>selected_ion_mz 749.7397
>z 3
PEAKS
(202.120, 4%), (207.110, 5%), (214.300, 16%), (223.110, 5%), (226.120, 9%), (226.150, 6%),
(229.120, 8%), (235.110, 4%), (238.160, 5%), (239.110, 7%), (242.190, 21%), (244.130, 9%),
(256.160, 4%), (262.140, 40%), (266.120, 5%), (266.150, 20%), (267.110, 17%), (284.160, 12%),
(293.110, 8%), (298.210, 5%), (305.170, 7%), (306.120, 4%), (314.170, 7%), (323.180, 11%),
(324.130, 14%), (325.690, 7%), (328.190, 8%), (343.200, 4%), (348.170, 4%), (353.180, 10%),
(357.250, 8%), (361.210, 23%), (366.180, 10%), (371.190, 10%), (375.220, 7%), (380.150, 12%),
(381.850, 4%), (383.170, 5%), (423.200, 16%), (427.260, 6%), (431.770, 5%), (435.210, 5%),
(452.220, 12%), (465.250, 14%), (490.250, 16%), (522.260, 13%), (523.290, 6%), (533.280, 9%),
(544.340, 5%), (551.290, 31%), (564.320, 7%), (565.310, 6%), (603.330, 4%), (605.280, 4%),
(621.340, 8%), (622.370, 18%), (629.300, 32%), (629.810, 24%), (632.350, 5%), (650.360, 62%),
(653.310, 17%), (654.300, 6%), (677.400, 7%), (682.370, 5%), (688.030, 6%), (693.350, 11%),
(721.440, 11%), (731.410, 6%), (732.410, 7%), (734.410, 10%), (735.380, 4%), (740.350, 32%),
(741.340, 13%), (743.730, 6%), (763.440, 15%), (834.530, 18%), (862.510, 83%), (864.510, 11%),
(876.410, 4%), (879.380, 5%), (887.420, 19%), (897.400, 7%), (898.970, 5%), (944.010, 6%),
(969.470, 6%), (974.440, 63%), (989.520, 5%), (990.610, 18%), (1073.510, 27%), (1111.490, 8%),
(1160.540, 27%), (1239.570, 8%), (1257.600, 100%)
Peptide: KGHEVVVLKPSVSFSYEVDK, probability 99%
Molecular formula: C103H163N25O31; Calculated mass: 2246.1947 Da; Precursor mass error: +1.2 ppm; Explained intensity: 68%; From protein: UDP-glucuronosyltransferase (Ugt2b34l1, F1LTB8); Residues: 49-68; Order not shown by the fragments: K1-G2, D19-K20
Peak identities: 262.140 = y2, 361.210 = y3, 490.250 = y4, 653.310 = y5, 740.350 = y6, 887.420 = y7, 974.440 = y8, 1073.510 = y9, 1160.540 = y10, 1257.600 = y11, 629.300 = y11^2, 693.350 = y12^2, 688.030 = y18^3, 323.180 = b3, 452.220 = b4, 551.290 = b5, 650.360 = b6, 325.690 = b6^2, 375.220 = b7^2, 862.510 = b8, 990.610 = b9, 544.340 = b10^2, 944.010 = b17^2, 244.130 = y2-18, 343.200 = y3-18, 435.210 = y7-18^2, 1239.570 = y11-18, 305.170 = b3-18, 533.280 = b5-18, 632.350 = b6-18, 731.410 = b7-18, 732.410 = b7-17, 622.370 = a6, 743.730 = prec-18^3, 229.120 = EV internal, 266.150 = PSV-18 internal, 267.110 = HE internal, 284.160 = PSV internal, 298.210 = VVV internal, 306.120 = GHE-18 internal, 324.130 = GHE internal, 371.190 = PSVS internal, 423.200 = GHEV internal

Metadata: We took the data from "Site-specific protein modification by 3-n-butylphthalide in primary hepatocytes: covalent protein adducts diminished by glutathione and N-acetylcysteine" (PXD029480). Sample: Rattus norvegicus. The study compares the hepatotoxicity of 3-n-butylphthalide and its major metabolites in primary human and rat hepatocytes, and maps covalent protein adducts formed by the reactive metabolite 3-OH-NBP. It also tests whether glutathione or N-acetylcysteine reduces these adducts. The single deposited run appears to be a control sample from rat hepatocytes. Proteins were digested with trypsin. Which instrument? Q Exactive HF-X.